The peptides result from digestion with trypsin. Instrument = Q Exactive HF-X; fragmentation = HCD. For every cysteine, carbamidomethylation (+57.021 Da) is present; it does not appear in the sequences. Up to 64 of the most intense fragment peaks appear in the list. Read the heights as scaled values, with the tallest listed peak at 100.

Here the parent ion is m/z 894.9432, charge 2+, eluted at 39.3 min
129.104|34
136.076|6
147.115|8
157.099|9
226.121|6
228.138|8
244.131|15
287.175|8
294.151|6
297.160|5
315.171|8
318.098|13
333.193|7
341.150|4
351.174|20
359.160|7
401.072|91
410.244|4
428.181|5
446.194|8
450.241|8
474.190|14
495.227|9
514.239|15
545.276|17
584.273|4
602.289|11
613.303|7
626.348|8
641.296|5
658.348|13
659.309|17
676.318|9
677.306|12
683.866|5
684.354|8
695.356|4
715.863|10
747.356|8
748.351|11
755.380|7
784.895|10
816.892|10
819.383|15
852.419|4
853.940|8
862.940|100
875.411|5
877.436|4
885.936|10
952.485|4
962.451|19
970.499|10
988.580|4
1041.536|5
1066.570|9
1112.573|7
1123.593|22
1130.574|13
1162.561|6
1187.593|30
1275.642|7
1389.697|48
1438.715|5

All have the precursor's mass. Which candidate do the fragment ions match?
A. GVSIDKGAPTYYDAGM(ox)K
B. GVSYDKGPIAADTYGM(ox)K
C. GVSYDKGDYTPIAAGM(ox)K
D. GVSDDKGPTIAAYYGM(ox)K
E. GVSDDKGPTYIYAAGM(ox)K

D, namely GVSDDKGPTIAAYYGM(ox)K. Matching b and y ions: 9 for A, 9 for B, 7 for C, 21 for D and 15 for E.

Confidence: 99%
Fragment matches: precursor-CH4SO++ at 862.940 | a2 at 129.104 | y11 at 1187.593 | y11-CH4SO at 1123.593 | y3 at 351.174 | b7 at 659.309 | y4 at 514.239 | b3 at 244.131 | y7 at 819.383 | b5 at 474.190 | y10 at 1130.574 | y12++ at 658.348 | internal SDD at 318.098 | y5 at 677.306 | y6 at 748.351 | b6 at 602.289 | precursor-H2O++ at 885.936 | y13++ at 715.863 | b10 at 970.499 | y15-CH4SO++ at 784.895 | y15++ at 816.892 | b2 at 157.099 | y10-CH4SO at 1066.570 | y3-CH4SO at 287.175 | y12-CH4SO++ at 626.348 | y1 at 147.115 | y4-CH4SO at 450.241 | a5 at 446.194 | b13 at 1275.642 | b12 at 1112.573 | y7-CH4SO at 755.380 | b4 at 359.160 | y5-CH4SO at 613.303 | imm Y at 136.076 | y2 at 294.151 | b3-H2O at 226.121 | b7-H2O at 641.296 | y13-CH4SO++ at 683.866 | b14 at 1438.715 | b11 at 1041.536 | b6-H2O at 584.273 | b4-H2O at 341.150 | b10-H2O at 952.485